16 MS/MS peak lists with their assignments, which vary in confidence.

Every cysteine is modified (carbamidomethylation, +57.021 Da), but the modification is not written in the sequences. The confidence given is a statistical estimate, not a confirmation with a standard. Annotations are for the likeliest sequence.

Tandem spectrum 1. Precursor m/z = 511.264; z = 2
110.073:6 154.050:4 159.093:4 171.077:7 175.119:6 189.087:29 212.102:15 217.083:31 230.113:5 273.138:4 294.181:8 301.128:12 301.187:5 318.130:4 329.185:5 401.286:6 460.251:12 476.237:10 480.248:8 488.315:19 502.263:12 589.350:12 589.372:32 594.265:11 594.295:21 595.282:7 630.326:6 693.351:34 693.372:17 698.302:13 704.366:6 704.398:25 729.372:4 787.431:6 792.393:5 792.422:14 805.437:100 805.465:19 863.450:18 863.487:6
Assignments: y1 at 175.119, y3 at 401.286, y4 at 488.315, y5 at 589.372, y6 at 704.398, y7 at 805.437, b2 at 217.083, b3 at 318.130, y7-H2O at 787.431, a2 at 189.087, p-H2O 2+ at 502.263
Candidates, best first:
- SETDTSLIR: 0.90
Cleavages seen: 6 of 8 | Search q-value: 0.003 | Order not shown by the fragments: S1-E2

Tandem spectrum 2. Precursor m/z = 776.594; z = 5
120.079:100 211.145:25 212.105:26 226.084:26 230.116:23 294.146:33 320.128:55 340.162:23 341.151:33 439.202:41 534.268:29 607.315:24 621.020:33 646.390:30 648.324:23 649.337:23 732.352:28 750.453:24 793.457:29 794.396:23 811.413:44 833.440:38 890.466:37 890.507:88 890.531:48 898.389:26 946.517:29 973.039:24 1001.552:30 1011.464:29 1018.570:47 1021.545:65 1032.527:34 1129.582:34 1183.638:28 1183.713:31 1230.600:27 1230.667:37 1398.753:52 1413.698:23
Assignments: no assignments
Candidates, best first: no reliable match

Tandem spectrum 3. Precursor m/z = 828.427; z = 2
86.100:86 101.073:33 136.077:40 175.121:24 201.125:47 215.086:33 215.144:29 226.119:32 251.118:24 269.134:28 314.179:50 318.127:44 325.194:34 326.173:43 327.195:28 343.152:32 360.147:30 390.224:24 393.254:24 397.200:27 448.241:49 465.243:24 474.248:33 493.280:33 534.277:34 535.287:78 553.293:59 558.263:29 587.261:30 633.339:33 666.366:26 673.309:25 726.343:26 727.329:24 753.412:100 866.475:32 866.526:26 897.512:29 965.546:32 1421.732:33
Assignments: no assignments
Candidates, best first: not identified

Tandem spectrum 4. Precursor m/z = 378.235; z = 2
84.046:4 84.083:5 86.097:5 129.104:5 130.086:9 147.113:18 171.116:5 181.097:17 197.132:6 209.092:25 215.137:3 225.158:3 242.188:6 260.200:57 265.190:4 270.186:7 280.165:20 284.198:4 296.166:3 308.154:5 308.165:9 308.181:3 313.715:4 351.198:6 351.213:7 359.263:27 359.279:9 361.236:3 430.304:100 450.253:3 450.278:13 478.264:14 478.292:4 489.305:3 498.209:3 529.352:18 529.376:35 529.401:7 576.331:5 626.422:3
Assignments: y1 at 147.113, y2 at 260.200, y3 at 359.263, y4 at 430.304, y5 at 529.376, y5 2+ at 265.190, y6 at 626.422, y6 2+ at 313.715, y1-H2O at 129.104, y1-NH3 at 130.086, y2-H2O at 242.188, b2-H2O at 209.092, b3-H2O at 308.165, b5-H2O at 478.264, int(AVL) at 284.198, imm. E-H2O at 84.046, imm. L/I at 86.097
Candidates, best first:
- EPVAVLK: 0.95
Cleavages seen: 6 of 6 | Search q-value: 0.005 | Order not shown by the fragments: none

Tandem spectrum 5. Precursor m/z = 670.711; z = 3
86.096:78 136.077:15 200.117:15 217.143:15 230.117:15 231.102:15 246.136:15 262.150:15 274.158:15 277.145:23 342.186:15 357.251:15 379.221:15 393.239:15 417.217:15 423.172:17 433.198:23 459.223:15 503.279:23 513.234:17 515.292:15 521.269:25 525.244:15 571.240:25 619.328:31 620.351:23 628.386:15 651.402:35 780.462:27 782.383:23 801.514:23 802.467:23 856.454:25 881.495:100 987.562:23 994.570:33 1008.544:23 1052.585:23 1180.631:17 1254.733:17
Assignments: y2 at 262.150, y5 at 651.402, y7 at 881.495, y8 at 994.570, y9 at 1180.631, b2 at 230.117, b5 at 515.292, b6 at 628.386, y4-NH3 at 521.269, imm. L/I at 86.096, imm. Y at 136.077
Candidates, best first:
- TQATLLTTWLTELYLSR: 0.90
Cleavages seen: 8 of 16 | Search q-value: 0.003 | Order not shown by the fragments: T1-Q2, A3-L5, T11-E12, L13-L15, S16-R17

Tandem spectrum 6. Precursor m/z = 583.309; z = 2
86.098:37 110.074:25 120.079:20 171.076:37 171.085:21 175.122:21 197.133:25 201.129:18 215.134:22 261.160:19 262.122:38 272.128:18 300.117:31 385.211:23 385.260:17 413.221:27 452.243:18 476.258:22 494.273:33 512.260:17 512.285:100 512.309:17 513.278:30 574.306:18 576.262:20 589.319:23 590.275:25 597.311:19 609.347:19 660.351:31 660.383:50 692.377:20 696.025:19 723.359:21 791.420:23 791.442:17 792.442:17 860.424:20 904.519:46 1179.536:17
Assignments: no assignments
Candidates, best first: not identified

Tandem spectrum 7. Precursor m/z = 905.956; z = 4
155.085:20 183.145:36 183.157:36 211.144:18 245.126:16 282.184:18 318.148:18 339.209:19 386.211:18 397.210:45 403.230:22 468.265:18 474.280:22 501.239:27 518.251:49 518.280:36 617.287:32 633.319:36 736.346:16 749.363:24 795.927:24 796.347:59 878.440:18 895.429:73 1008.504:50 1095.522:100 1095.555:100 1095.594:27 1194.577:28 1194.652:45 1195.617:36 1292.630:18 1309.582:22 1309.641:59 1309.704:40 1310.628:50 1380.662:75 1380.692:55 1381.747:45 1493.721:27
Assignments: no assignments
Candidates, best first: no reliable match

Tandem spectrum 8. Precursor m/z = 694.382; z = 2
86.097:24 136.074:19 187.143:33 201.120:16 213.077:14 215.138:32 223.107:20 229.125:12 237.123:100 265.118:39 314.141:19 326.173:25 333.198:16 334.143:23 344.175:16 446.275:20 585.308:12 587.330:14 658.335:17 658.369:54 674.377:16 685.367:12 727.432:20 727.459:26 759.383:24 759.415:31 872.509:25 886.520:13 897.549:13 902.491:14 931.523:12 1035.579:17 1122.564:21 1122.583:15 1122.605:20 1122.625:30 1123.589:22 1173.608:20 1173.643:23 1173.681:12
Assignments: no assignments
Candidates, best first: unidentified

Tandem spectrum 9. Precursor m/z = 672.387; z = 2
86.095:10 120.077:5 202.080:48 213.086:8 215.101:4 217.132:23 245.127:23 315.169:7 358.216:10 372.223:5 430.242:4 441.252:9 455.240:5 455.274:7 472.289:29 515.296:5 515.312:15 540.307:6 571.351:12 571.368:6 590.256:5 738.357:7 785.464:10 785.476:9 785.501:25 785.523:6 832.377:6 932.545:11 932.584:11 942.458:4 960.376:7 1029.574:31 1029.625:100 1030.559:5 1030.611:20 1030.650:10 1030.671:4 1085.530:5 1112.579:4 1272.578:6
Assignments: no assignments
Candidates, best first: unidentified

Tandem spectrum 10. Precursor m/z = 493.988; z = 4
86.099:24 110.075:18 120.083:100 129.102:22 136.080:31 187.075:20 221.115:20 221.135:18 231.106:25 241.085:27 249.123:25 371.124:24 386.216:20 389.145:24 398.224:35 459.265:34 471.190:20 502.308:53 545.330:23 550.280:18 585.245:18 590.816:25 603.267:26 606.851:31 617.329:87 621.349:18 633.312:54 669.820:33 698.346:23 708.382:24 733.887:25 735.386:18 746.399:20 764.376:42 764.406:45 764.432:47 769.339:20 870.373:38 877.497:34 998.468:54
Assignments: no assignments
Candidates, best first: no peptide assigned

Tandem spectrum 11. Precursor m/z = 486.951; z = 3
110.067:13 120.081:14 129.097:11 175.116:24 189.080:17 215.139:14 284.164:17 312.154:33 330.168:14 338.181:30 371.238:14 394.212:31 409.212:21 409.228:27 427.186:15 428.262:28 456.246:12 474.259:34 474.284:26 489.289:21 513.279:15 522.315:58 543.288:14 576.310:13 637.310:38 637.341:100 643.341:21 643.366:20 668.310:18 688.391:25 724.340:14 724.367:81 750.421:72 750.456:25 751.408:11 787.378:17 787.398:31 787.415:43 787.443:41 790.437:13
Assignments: no assignments
Candidates, best first: unidentified

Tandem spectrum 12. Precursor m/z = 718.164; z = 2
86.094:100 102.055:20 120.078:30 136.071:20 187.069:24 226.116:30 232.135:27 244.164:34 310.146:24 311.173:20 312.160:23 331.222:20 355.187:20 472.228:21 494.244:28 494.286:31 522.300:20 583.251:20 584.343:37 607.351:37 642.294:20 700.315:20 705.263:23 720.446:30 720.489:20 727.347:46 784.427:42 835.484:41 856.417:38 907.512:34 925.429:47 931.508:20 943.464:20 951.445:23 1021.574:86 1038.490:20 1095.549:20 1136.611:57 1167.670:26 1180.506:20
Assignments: no assignments
Candidates, best first: no confident match

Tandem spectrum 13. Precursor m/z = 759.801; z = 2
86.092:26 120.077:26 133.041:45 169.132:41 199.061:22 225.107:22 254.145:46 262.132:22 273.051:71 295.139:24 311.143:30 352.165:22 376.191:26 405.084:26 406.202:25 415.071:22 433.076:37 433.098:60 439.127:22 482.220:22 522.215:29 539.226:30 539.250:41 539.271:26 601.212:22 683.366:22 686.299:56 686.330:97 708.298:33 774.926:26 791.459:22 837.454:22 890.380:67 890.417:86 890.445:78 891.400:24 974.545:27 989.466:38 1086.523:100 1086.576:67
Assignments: no assignments
Candidates, best first: not identified

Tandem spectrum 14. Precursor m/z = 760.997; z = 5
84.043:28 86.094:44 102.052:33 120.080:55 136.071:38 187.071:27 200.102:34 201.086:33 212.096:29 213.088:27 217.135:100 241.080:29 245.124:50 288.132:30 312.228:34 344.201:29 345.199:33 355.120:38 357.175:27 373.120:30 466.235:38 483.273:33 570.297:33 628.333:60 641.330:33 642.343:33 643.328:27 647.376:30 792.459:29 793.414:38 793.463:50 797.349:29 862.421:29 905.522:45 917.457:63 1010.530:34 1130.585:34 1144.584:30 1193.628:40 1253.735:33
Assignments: no assignments
Candidates, best first: unidentified

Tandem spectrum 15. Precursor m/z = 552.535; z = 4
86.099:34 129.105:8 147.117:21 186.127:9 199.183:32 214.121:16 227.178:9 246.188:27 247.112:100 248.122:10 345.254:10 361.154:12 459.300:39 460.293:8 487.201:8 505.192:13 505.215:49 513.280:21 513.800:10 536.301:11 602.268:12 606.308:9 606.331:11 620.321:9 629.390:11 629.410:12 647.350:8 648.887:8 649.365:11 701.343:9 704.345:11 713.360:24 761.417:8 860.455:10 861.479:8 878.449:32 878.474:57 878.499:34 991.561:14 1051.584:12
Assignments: no assignments
Candidates, best first: no reliable match

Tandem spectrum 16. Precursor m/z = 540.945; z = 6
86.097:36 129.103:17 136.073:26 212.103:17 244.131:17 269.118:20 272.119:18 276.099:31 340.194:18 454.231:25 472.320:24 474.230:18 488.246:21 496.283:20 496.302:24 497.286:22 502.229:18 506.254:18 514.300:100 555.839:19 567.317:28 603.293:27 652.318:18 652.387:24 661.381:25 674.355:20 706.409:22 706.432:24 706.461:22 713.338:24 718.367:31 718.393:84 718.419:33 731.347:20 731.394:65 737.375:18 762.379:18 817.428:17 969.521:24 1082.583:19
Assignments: no assignments
Candidates, best first: unidentified

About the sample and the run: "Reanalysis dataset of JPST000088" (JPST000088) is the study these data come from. The sample was prepared from Homo sapiens. Protein cleavage by trypsin. Tandem mass spectra were obtained on TripleTOF 5600.